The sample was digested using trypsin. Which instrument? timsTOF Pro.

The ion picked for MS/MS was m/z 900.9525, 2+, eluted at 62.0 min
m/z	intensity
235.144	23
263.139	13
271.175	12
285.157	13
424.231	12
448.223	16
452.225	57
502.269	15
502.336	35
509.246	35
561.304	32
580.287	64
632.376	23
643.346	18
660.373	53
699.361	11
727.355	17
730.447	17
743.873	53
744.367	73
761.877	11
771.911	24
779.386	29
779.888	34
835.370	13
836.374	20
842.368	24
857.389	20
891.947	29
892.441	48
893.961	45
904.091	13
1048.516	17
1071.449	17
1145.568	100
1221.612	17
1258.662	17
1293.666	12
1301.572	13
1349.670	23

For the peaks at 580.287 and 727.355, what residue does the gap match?
A difference of 147.068 is observed; it matches phenylalanine (F), residue mass 147.068.

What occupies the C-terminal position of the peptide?
R, arginine.

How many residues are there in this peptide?
The peptide is 17 residues long.

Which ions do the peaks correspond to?
502.336: y4 | 730.447: y6 +ID | 1221.612: y10 | 1349.670: y12 +GA | 743.873: y13(2+) +H | 779.386: y14(2+) +A | 452.225: b5 | 509.246: b6 +G | 580.287: b7 +A | 727.355: b8 +F | 1071.449: b11 +DND | 271.175: y2-NH3 | 424.231: a5 | 699.361: a8 | 891.947: p-H2O(2+) | 892.441: p-NH3(2+) | 744.367: y13(2+)+i | 779.888: y14(2+)+i

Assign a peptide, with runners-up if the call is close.
  SGVAHGAFDNDIDTLLR: 99%

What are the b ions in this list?
b5, b6, b7, b8 and b11.

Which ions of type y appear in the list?
y4, y6, y10, y12, y13 and y14.